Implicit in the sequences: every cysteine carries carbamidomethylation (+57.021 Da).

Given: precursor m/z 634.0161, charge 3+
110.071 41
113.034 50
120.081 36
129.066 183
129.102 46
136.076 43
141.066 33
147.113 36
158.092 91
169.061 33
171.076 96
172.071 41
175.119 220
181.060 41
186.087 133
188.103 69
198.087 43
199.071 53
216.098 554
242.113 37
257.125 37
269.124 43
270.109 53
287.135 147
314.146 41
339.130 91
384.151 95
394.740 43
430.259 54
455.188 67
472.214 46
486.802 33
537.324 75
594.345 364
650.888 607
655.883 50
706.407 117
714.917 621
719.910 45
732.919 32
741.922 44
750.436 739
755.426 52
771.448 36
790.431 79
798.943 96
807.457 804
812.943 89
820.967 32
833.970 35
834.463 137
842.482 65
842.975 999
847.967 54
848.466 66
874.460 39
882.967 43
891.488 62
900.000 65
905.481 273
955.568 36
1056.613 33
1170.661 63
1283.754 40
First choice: TNANAQINTLAGRTSVLR
Assignment confidence: near certain
Lower-ranked matches: none
Molecular formula: C78H138N28O27
Theoretical neutral mass: 1899.0286 Da
Precursor mass error: -1.1 ppm
Explained intensity: 82%
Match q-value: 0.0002
Observed mass: 1899.026 Da
Assignments: y16 2+ 842.975 | y15 2+ 807.457 | y14 2+ 750.436 | y13 2+ 714.917 | y12 2+ 650.888 | b2 216.098 | y11 2+ 594.345 | y1 175.119 | int(AG) 129.066 | b3 287.135 | y16-NH3 2+ 834.463 | int(NA) 186.087 | y13-NH3 2+ 706.407 | y15-NH3 2+ 798.943 | b4-NH3 384.151 | y1-NH3 158.092 | y10 2+ 537.324 | a2 188.103 | b5-NH3 455.188 | y17 2+ 900.000 | y8-NH3 842.482 | y11-NH3 1170.661 | y17-NH3 2+ 891.488 | y8 2+ 430.259 | b2-NH3 199.071 | b3-NH3 270.109 | b5 472.214 | y14-NH3 2+ 741.922 | y7 2+ 394.740 | b3-H2O 269.124 | b2-H2O 198.087 | int(NAQ) 314.146 | int(ANA) 257.125 | y7-NH3 771.448 | y9-NH3 955.568 | y16-H2O 2+ 833.970 | y10-NH3 1056.613 | y9 2+ 486.802

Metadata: Experimental condition: organism: Brassica napus; material: rapeseed protein isolate; extract: alkaline extraction, acid precipitation, soluble at pH 7.2, ultrafiltration 3 kDa. Enzymatic digestion was performed using trypsin. Data were collected with HCD fragmentation on Orbitrap Exploris 480.